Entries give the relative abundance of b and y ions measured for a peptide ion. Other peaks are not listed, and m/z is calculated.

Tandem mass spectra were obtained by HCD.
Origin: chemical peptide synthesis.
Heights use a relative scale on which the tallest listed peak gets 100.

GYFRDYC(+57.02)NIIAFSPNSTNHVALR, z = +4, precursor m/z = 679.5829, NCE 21
175.119 (1%) (y_1)
221.092 (1%) (b_2)
288.203 (1%) (y_2)
359.240 (2%) (y_3)
370.200 (1%) (y_10(3+))
399.211 (1%) (y_11(3+))
401.680 (1%) (b_6(2+))
448.234 (1%) (y_12(3+))
449.249 (1%) (y_8(2+))
458.309 (1%) (y_4)
471.913 (1%) (y_13(3+))
481.695 (2%) (b_7(2+))
506.270 (1%) (y_9(2+))
509.607 (9%) (y_14(3+))
524.262 (1%) (b_4)
538.716 (20%) (b_8(2+))
547.302 (1%) (y_15(3+))
554.797 (30%) (y_10(2+))
595.258 (41%) (b_9(2+))
598.313 (26%) (y_11(2+))
638.660 (1%) (y_17(3+))
651.800 (11%) (b_10(2+))
671.847 (53%) (y_12(2+))
687.319 (7%) (b_11(2+))
707.365 (100%) (y_13(2+))
709.410 (1%) (y_6)
760.853 (1%) (b_12(2+))
763.907 (80%) (y_14(2+))
783.390 (1%) (y_20(3+))
802.352 (1%) (b_6)
804.369 (1%) (b_13(2+))
810.458 (1%) (y_7)
820.449 (2%) (y_15(2+))
832.413 (1%) (y_21(3+))
877.471 (1%) (y_16(2+))
897.490 (1%) (y_8)
962.383 (2%) (b_7)
1011.533 (1%) (y_9)
1076.425 (11%) (b_8)
1108.586 (2%) (y_10)
1189.510 (11%) (b_9)
1195.618 (1%) (y_11)
1302.594 (1%) (b_10)

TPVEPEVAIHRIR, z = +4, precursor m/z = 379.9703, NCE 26
175.119 (4%) (y_1)
199.108 (5%) (b_2)
222.656 (1%) (y_3(2+))
232.154 (1%) (y_5(3+))
255.833 (3%) (y_6(3+))
288.203 (1%) (y_2)
288.856 (2%) (y_7(3+))
291.185 (9%) (y_4(2+))
298.176 (9%) (b_3)
347.727 (18%) (y_5(2+))
364.221 (6%) (y_9(3+))
383.246 (100%) (y_6(2+))
427.219 (26%) (b_4)
432.780 (71%) (y_7(2+))
444.304 (1%) (y_3)
472.609 (3%) (y_12(3+))
497.301 (10%) (y_8(2+))
524.271 (8%) (b_5)
545.828 (9%) (y_9(2+))
581.363 (2%) (y_4)
610.349 (3%) (y_10(2+))
653.314 (10%) (b_6)
659.883 (2%) (y_11(2+))
694.447 (1%) (y_5)
752.383 (1%) (b_7)

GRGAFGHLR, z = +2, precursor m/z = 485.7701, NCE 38
175.119 (100%) (y_1)
214.130 (13%) (b_2)
288.203 (11%) (y_2)
342.172 (10%) (b_7(2+))
425.262 (7%) (y_3)
482.283 (16%) (y_4)
546.278 (20%) (b_6)
683.337 (18%) (b_7)
757.410 (31%) (y_7)

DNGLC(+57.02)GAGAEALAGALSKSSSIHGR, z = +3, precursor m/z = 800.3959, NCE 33
175.119 (9%) (y_1)
230.077 (40%) (b_2)
232.140 (13%) (y_2)
287.099 (100%) (b_3)
369.199 (15%) (y_3)
372.193 (14%) (y_7(2+))
400.183 (20%) (b_4)
479.757 (4%) (y_9(2+))
482.283 (3%) (y_4)
536.299 (5%) (y_10(2+))
569.315 (5%) (y_5)
571.817 (3%) (y_11(2+))
600.328 (14%) (y_12(2+))
617.235 (4%) (b_6)
635.847 (12%) (y_13(2+))
656.347 (10%) (y_6)
692.389 (11%) (y_14(2+))
727.907 (16%) (y_15(2+))
743.379 (22%) (y_7)
792.429 (23%) (y_16(2+))
827.947 (12%) (y_17(2+))
856.458 (62%) (y_18(2+))
871.474 (10%) (y_8)
891.977 (20%) (y_19(2+))
920.487 (71%) (y_20(2+))
958.506 (32%) (y_9)
1000.503 (70%) (y_21(2+))
1057.045 (7%) (y_22(2+))
1071.591 (25%) (y_10)
1085.555 (9%) (y_23(2+))
1142.628 (8%) (y_11)
1199.649 (39%) (y_12)
1270.686 (40%) (y_13)
1383.770 (12%) (y_14)
1454.807 (8%) (y_15)

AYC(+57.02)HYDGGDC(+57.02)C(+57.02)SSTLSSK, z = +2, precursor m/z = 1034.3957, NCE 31
147.113 (18%) (y_1)
234.145 (39%) (y_2)
235.108 (11%) (b_2)
321.177 (100%) (y_3)
395.138 (28%) (b_3)
434.261 (29%) (y_4)
532.197 (46%) (b_4)
535.309 (20%) (y_5)
622.341 (18%) (y_6)
695.261 (37%) (b_5)
709.373 (15%) (y_7)
810.288 (50%) (b_6)
1029.434 (17%) (y_9)
1039.357 (11%) (b_9)
1258.504 (15%) (y_12)
1373.531 (16%) (y_13)
1536.594 (13%) (y_14)

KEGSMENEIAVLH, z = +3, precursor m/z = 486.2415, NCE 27
156.077 (42%) (y_1)
220.137 (2%) (y_4(2+))
258.145 (2%) (b_2)
269.161 (29%) (y_2)
276.679 (6%) (y_5(2+))
315.166 (2%) (b_3)
331.644 (2%) (b_6(2+))
368.229 (17%) (y_3)
388.666 (4%) (b_7(2+))
398.222 (2%) (y_7(2+))
402.198 (4%) (b_4)
439.266 (100%) (y_4)
453.187 (15%) (b_8(2+))
533.239 (17%) (b_5)
552.350 (35%) (y_5)
662.281 (22%) (b_6)
681.393 (6%) (y_6)
776.324 (18%) (b_7)
795.436 (5%) (y_7)
905.367 (37%) (b_8)

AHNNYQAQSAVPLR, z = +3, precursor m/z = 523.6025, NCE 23
175.119 (4%) (y_1)
193.132 (10%) (y_3(2+))
209.103 (7%) (b_2)
219.098 (1%) (b_4(2+))
242.666 (4%) (y_4(2+))
278.184 (1%) (y_5(2+))
288.203 (2%) (y_2)
300.630 (12%) (b_5(2+))
321.700 (5%) (y_6(2+))
323.146 (2%) (b_3)
364.659 (42%) (b_6(2+))
385.256 (83%) (y_3)
385.730 (13%) (y_7(2+))
400.178 (42%) (b_7(2+))
421.248 (5%) (y_8(2+))
437.189 (11%) (b_4)
464.207 (17%) (b_8(2+))
484.324 (43%) (y_4)
485.277 (1%) (y_9(2+))
507.723 (24%) (b_9(2+))
543.242 (5%) (b_10(2+))
555.361 (45%) (y_5)
592.776 (3%) (b_11(2+))
600.253 (21%) (b_5)
642.393 (100%) (y_6)
728.311 (33%) (b_6)
770.452 (25%) (y_7)
799.348 (24%) (b_7)
841.489 (16%) (y_8)
927.407 (6%) (b_8)
969.548 (1%) (y_9)
1014.439 (1%) (b_9)
1085.476 (3%) (b_10)
1184.544 (1%) (b_11)

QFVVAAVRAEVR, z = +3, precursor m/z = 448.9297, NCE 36
175.119 (45%) (y_1)
274.187 (87%) (y_2)
400.741 (17%) (y_7(2+))
436.259 (71%) (y_8(2+))
436.261 (71%) (b_8(2+))
474.267 (15%) (y_4)
474.271 (15%) (b_4)
485.793 (100%) (y_9(2+))
535.327 (78%) (y_10(2+))
608.862 (12%) (y_11(2+))